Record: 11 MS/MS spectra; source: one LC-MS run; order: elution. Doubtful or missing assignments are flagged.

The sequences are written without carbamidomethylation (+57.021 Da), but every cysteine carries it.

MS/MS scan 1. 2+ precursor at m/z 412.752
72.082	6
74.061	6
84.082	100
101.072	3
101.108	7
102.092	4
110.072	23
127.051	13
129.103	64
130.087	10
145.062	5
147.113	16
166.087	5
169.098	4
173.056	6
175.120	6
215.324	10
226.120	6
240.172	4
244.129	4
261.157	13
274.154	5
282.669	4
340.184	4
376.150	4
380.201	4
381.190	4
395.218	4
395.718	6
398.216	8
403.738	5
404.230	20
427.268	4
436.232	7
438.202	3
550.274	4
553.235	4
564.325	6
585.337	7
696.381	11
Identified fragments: no ion series assigned
Peptide matches: unidentified

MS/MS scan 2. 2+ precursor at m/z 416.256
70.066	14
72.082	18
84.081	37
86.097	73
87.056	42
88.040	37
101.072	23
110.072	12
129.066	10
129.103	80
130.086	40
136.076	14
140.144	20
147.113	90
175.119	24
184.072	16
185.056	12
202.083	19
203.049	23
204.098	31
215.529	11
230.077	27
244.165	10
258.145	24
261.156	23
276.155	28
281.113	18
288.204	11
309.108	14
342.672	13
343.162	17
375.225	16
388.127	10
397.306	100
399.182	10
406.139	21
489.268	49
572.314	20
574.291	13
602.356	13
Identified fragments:
y1 147.11
b5 572.31
y1-H2O 129.10
y1-NH3 130.09
K-NH3 immonium 84.08
L/I immonium 86.10
Q immonium 101.07
Peptide matches: {"SLQRSLK": "very low, 30%", "other": "moderate, 70%"}

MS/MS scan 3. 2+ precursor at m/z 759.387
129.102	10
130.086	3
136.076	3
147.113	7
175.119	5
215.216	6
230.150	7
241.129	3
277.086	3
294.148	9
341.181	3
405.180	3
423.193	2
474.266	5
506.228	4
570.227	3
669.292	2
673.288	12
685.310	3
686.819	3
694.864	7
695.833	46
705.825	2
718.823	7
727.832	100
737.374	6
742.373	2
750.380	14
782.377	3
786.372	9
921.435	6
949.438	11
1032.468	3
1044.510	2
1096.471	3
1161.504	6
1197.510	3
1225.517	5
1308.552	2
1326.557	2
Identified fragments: no ion series assigned
Peptide matches: none found
Part of the spectrum fits: TREGNDLYM[Oxidation]EM[Oxidation]K/2 at m/z 759.83, with y1 147.11, y2 294.15, y3 423.19, y4 570.23, b6 673.29, b7 786.37, b8 949.44, b9 1096.47, b10 1225.52

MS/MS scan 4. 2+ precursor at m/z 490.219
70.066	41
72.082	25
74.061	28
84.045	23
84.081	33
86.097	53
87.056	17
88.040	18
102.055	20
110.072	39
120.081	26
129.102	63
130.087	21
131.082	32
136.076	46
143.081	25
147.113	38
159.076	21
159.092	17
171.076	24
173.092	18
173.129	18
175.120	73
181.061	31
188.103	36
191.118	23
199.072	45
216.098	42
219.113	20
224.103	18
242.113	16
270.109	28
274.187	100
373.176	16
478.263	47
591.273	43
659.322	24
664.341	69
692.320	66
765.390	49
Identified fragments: no ion series assigned
Peptide matches: none found

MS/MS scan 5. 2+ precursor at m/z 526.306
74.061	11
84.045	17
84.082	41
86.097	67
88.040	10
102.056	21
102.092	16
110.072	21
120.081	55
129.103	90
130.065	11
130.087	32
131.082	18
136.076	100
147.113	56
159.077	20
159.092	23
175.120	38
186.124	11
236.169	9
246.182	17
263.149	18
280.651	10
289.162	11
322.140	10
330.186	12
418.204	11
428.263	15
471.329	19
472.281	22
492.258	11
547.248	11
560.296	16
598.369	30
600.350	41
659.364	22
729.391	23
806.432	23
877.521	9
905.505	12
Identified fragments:
y1 147.11
y2 246.18
b4 560.30
b4²⁺ 280.65
b5 659.36
b5²⁺ 330.19
b6 806.43
b7 905.51
y1-H2O 129.10
y1-NH3 130.09
Q-NH3 immonium 84.05
K-NH3 immonium 84.08
F immonium 120.08
Peptide matches: {"RFQQVFVK": "moderate, 65%", "other": "very low, 35%"}
Probably mixed in: RLASIGVDNTEENR/3 at m/z 525.27, with y1 175.12, y2 289.16, y3 418.20, b4 428.26, y4 547.25, b6 598.37

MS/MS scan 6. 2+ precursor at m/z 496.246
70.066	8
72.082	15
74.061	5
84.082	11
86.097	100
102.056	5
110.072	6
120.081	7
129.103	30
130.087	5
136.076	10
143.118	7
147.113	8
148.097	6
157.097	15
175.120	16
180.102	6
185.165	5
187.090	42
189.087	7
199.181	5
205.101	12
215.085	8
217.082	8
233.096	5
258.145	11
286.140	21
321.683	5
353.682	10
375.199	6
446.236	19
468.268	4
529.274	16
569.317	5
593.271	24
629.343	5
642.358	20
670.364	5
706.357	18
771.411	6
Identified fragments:
y1 175.12
y3 375.20
y4 446.24
y5 593.27
y6 706.36
y6²⁺ 353.68
b3 286.14
y5-CH4SO 529.27
y6-CH4SO 642.36
y6-CH4SO²⁺ 321.68
a3 258.15
L/I immonium 86.10
E immonium 102.06
Peptide matches: {"DGIIM[Oxidation]AAER": "moderate, 80%", "other": "very low, 20%"}

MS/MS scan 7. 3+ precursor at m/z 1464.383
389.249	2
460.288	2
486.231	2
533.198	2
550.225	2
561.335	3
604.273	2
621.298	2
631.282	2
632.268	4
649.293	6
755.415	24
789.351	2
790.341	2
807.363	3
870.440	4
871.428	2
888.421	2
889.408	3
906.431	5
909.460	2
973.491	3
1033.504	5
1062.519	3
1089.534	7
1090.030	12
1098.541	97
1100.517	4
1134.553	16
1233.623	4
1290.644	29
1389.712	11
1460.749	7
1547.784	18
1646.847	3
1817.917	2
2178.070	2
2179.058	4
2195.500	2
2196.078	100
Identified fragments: no ion series assigned
Peptide matches: unassigned

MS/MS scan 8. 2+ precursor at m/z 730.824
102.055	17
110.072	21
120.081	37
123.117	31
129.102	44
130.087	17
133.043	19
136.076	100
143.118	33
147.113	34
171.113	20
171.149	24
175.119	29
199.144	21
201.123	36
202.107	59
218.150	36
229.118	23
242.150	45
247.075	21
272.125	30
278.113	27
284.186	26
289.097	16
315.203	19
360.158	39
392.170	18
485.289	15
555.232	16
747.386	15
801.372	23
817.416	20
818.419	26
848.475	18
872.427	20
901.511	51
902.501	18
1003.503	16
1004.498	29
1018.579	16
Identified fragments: no ion series assigned
Peptide matches: unknown

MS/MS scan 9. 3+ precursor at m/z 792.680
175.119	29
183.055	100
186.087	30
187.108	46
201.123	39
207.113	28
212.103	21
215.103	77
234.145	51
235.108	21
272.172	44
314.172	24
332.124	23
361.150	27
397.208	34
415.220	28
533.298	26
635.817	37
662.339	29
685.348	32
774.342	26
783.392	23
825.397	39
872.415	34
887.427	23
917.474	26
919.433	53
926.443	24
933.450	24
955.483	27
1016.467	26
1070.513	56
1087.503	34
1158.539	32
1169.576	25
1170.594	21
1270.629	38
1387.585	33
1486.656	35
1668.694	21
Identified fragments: no ion series assigned
Peptide matches: unidentified

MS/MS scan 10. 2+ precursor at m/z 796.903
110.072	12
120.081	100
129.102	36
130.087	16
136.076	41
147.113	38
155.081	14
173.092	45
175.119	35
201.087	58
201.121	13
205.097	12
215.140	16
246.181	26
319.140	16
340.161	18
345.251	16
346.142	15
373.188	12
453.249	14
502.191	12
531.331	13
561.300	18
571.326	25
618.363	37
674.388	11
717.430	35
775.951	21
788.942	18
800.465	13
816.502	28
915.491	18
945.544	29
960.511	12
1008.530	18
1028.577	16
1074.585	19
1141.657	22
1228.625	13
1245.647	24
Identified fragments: no ion series assigned
Peptide matches: no confident match

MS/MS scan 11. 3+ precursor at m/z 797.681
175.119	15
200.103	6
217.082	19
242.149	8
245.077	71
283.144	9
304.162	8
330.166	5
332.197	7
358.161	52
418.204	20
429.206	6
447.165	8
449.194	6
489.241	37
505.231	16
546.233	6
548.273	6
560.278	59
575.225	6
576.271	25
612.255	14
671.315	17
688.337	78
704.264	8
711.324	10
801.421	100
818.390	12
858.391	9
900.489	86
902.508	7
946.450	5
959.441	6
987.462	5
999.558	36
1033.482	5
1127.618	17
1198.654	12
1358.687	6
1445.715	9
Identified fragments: no ion series assigned
Peptide matches: no reliable match

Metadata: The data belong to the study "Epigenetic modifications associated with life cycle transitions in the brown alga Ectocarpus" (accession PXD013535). The sample was sourced from Ectocarpus siliculosus. Sample details: strain: Ec32; material: histones from isolated nuclei; extract: acid-extracted histones, SDS-PAGE gel band, protease digest. Digestion protease: trypsin. Setup: Q Exactive HF-X, HCD.